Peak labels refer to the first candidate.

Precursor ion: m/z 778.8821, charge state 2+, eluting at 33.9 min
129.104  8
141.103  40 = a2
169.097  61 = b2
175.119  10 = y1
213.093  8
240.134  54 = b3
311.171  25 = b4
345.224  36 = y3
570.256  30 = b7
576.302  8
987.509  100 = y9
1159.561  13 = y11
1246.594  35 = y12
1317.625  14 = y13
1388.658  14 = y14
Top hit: PAAASGDPEITSDGIR [probable, 90%]
Elemental formula: C64H105N19O26
Theoretical neutral mass: 1555.7478 Da
Explained intensity: 95%

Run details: Species of origin: Microbacterium sp. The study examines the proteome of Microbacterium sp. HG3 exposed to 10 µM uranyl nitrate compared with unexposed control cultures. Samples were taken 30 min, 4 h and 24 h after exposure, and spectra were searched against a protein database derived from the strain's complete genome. Conditions of this sample: strain: HG3. The digesting enzyme was trypsin. Analysis was carried out on Q Exactive HF.